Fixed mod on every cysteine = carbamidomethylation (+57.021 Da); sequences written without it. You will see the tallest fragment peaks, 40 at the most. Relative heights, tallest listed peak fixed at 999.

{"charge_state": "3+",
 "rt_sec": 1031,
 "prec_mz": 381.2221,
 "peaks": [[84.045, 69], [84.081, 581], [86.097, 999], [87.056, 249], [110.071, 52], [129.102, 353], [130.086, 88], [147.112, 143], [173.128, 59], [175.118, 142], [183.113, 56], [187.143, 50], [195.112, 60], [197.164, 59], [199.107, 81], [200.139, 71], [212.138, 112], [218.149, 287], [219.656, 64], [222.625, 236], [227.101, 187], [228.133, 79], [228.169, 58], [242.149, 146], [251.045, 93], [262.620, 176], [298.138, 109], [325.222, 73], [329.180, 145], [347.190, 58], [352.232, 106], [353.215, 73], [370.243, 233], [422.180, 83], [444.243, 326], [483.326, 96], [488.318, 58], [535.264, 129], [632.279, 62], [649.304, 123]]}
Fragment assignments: y1 +K (147.112); y2 +A (218.149); y3 +E (347.190); y4 +P (444.243); y4^2 (222.625); b3 +KIQ (370.243); b4 +I (483.326); y1-H2O (129.102); y1-NH3 (130.086); y2-H2O (200.139); y3-H2O (329.180); b3-H2O (352.232); b3-NH3 (353.215); internal PE-CO (199.107); internal PE (227.101); internal IQ (242.149); internal PEA (298.138); immonium E-H2O (84.045); immonium K-NH3 (84.081); immonium L/I (86.097); immonium N (87.056)
Match: KIQITNPEAK, 99%
Mods: none; Calculated mass: 1140.6503 Da; From protein: Plastocyanin-like domain-containing protein (NITMOv2_3660, A0A0K2GHG0); Location: 1257-1266; Organism: Nitrospira moscoviensis; Neutral mass: 1140.644 Da; Residues whose order the peaks leave open: K1-Q3, T5-N6

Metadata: The analysed material came from Nitrospira moscoviensis. Recorded for this sample: run type: fraction series; strain: M-1; genome: NZ_CP011801.1; material: cells; medium: NOB mineral salts medium with nitrite; setting: membrane bioreactor, steady state; extract: soluble protein fraction, high pH reversed-phase fractionated; fraction: high pH fraction 3. Proteins were digested with trypsin. For these measurements the instrument was Q Exactive.